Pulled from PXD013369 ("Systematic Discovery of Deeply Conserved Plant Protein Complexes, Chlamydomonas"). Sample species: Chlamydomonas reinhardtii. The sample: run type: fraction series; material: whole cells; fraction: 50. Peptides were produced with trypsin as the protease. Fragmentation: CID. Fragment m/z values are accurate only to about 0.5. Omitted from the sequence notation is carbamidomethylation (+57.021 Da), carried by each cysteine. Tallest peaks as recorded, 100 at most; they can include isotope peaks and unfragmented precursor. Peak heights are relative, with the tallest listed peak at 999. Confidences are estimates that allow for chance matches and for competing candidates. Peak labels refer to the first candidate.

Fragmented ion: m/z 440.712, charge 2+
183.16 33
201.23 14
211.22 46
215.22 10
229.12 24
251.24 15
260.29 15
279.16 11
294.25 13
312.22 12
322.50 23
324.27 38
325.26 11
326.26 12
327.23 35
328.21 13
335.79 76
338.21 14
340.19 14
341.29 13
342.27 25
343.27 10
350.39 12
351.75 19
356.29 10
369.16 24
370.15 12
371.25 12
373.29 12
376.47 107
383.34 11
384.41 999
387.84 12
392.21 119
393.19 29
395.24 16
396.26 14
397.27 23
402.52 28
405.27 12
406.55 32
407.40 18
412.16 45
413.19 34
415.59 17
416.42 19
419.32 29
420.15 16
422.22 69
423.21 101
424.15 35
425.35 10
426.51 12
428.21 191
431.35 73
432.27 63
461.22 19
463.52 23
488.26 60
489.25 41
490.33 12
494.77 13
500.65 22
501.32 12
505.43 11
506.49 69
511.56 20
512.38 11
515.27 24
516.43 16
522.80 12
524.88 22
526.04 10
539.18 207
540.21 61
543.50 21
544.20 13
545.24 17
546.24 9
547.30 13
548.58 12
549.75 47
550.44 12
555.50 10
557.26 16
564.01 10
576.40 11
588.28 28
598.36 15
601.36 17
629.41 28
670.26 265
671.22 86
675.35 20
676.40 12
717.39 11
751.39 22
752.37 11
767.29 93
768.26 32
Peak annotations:
- 183.16: a2
- 211.22: b2
- 342.27: b3
- 384.41: y6++
- 392.21: y3
- 393.19: y3 13C
- 489.25: b4
- 490.33: b4 13C
- 539.18: y4
- 540.21: y4 13C
- 670.26: y5
- 671.22: y5 13C
- 767.29: y6
- 768.26: y6 13C
Assignment: LPMFGCR
Reliability: 0.95
Modifications: only the fixed ones; Monoisotopic mass: 879.4095 Da; Backbone bonds with an ion: 4 of 6; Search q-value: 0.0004; Observed mass: 879.409 Da; Order taken from the database: G5-R7